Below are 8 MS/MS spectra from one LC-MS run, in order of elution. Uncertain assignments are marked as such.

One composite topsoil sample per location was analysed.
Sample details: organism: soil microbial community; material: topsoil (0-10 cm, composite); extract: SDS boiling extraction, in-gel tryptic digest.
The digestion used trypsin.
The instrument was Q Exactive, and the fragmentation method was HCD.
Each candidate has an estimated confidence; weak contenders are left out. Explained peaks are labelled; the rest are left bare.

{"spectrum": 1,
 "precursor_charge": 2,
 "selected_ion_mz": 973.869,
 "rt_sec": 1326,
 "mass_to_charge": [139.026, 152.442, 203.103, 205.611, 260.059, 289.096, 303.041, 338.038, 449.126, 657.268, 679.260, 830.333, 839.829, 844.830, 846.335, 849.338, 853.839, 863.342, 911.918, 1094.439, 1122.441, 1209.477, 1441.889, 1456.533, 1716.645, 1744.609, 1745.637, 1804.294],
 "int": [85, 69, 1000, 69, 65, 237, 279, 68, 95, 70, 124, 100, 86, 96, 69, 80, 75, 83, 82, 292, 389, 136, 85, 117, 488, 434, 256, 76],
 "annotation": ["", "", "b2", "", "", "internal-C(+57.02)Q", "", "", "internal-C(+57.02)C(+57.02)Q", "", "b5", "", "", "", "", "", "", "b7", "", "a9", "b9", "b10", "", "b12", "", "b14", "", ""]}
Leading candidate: TTC(+57.02)C(+57.02)RPSC(+57.02)VSSC(+57.02)C(+57.02)QPS
Match confidence: 90%
Modifications: carbamidomethylation on C3, carbamidomethylation on C4, carbamidomethylation on C8, carbamidomethylation on C12 and carbamidomethylation on C13
Molecular formula: C71H119N25O29S5
Monoisotopic mass: 1945.7209 Da
Bonds covered: 7 of 15
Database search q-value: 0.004

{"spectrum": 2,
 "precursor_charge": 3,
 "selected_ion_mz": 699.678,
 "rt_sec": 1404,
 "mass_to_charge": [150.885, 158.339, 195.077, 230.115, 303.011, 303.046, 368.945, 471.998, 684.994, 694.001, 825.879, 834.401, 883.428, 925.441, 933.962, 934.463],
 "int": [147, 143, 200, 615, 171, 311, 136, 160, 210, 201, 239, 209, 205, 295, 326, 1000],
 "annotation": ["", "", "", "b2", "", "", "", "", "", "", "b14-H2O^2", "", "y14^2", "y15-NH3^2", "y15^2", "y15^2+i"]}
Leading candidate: TQTVVSRPC(+57.02)QTSC(+57.02)YRPR picked at isotope +1
Match confidence: 60%
Also possible: anything else 40%

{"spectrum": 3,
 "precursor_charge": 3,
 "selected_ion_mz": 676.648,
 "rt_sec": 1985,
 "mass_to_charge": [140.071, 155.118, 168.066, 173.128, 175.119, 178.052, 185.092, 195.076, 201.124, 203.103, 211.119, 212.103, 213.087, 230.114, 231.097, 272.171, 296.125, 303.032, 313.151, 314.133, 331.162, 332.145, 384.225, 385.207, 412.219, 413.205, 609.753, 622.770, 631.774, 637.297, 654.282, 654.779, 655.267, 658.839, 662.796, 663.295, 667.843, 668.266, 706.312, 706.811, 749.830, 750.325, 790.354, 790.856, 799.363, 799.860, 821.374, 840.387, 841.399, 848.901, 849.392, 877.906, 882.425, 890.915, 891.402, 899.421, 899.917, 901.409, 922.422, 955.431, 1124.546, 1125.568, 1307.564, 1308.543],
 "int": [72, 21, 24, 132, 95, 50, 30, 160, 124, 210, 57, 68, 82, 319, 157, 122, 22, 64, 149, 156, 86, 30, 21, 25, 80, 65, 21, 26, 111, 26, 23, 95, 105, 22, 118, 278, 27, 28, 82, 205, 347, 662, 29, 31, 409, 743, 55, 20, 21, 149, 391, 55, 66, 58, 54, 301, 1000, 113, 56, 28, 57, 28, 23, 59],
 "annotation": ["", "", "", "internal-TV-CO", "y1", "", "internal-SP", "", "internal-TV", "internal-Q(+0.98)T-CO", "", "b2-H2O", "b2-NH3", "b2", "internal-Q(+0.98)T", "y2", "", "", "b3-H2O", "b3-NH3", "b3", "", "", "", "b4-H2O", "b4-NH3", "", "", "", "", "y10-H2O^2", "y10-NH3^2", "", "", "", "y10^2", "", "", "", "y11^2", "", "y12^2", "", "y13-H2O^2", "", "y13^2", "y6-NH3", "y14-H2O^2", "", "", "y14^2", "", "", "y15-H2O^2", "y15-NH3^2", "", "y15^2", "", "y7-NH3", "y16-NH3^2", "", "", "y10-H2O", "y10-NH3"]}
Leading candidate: TQTVVSSPC(+57.02)Q(+0.98)TSC(+57.02)YRPR
Match confidence: 95%
Modifications: carbamidomethylation on C9, deamidation on Q10 and carbamidomethylation on C13
Molecular formula: C82H134N26O30S2
Monoisotopic mass: 2026.9201 Da
Bonds covered: 8 of 16

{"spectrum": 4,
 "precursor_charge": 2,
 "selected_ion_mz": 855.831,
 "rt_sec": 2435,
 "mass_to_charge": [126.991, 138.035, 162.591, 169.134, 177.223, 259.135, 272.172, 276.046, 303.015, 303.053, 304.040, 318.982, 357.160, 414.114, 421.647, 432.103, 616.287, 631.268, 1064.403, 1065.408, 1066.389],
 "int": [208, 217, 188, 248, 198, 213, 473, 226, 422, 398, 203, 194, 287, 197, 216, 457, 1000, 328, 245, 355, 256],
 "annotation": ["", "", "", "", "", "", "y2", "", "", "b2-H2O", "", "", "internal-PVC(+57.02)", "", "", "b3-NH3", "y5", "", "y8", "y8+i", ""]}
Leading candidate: C(+57.02)C(+57.02)QPVC(+57.02)C(+57.02)QPSC(+57.02)PR picked at isotope +2
Match confidence: 75%
Also possible: anything else 25%

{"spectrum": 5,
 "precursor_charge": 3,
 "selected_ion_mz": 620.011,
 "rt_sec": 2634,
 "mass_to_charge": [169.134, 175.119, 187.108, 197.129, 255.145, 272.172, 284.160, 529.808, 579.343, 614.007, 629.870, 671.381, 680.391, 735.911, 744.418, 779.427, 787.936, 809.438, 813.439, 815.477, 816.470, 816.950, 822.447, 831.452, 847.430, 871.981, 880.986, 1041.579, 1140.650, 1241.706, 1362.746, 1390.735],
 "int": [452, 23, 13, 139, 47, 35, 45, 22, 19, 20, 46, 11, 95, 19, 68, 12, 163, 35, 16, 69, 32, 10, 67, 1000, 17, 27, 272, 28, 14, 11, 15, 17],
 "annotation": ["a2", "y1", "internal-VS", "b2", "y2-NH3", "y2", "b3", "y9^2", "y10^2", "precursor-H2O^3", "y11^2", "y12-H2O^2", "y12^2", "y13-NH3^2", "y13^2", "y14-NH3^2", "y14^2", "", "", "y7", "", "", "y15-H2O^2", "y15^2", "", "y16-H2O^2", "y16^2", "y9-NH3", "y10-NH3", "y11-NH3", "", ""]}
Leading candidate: PVSSQTTVSRPVTFVPR
Match confidence: 99%
Modifications: none
Molecular formula: C82H136N24O25
Monoisotopic mass: 1857.0108 Da
Bonds covered: 11 of 16
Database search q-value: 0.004

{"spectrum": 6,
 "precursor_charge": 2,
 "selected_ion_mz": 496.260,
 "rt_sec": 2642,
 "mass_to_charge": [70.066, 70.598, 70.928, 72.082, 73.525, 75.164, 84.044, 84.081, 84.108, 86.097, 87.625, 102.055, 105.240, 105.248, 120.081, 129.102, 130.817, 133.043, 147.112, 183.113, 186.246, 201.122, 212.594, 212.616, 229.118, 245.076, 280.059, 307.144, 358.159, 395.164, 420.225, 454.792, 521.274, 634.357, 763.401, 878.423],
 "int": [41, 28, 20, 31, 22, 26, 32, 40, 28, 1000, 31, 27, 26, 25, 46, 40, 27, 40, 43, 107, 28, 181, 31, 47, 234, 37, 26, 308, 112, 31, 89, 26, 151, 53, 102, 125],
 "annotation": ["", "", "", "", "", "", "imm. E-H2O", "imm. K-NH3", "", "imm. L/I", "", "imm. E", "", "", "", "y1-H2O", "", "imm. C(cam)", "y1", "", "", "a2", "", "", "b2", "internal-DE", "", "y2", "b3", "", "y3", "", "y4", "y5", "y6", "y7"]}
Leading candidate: LDELTLC(+57.02)K
Match confidence: 99%
Modifications: carbamidomethylation on C7
Molecular formula: C42H74N10O15S
Monoisotopic mass: 990.5056 Da
Bonds covered: 7 of 7
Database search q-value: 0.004

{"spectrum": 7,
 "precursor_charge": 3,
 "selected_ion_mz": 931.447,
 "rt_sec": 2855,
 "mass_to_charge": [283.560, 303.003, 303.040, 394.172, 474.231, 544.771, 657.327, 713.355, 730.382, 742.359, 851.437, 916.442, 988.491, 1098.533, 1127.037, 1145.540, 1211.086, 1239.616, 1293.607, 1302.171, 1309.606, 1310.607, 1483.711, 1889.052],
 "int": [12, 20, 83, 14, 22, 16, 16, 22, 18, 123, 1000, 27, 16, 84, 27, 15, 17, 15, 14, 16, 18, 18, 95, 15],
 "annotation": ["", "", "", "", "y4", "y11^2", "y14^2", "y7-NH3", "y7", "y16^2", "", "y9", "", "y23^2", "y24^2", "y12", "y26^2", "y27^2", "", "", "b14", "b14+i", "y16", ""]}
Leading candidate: GEQGPAGPP(+15.99)GFQGLP(+15.99)GPAGTAGEAGKP(+15.99)GER
Match confidence: 35%
Also possible: anything else 65%

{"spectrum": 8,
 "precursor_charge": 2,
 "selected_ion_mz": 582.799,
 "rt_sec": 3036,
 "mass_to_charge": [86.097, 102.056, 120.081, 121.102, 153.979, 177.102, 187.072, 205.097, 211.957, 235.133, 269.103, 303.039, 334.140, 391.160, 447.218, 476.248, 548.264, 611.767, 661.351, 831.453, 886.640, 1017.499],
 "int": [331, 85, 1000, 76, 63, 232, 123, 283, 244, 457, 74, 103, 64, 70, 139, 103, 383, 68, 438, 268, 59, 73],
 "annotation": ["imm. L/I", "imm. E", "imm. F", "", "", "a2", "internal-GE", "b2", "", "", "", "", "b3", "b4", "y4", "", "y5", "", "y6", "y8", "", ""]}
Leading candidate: FGEGILTGNEK
Match confidence: 99%
Modifications: none
Molecular formula: C51H81N13O18
Monoisotopic mass: 1163.5823 Da
Bonds covered: 6 of 10
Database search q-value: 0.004